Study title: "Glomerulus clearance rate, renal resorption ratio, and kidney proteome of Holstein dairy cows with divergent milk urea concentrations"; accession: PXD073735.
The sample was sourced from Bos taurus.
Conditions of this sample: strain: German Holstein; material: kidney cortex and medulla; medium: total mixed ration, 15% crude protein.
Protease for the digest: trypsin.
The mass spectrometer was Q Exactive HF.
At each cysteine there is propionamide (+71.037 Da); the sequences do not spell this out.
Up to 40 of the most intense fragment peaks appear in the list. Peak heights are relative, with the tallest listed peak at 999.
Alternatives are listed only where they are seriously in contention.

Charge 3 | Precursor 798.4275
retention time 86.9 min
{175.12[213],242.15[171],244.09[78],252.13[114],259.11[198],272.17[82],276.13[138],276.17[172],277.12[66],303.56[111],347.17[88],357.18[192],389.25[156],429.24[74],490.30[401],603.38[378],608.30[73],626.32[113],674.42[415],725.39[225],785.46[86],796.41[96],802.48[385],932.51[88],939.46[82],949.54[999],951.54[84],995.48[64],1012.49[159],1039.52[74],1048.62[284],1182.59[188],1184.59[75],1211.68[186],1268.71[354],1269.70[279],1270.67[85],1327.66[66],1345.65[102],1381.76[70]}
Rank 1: LQDPATVASELGYVFQAITLTR [99%]
Chemical formula: C108H173N27O34 | Precursor mass error: -1.3 ppm | Matched intensity: 81% | Bonds covered: 17 of 21
Marked peaks:
* 175.12 = y1
* 242.15 = b2
* 244.09 = internal-QD
* 276.13 = internal-FQ
* 276.17 = y2
* 347.17 = internal-FQA
* 357.18 = b3
* 389.25 = y3
* 490.30 = y4
* 603.38 = y5
* 608.30 = b6-H2O
* 626.32 = b6
* 674.42 = y6
* 725.39 = b7
* 785.46 = y7-NH3
* 796.41 = b8
* 802.48 = y7
* 932.51 = y8-NH3
* 949.54 = y8
* 995.48 = b10-NH3
* 1012.49 = b10
* 1048.62 = y9
* 1182.59 = b12
* 1211.68 = y10
* 1268.71 = y11
* 1327.66 = b13-H2O
* 1345.65 = b13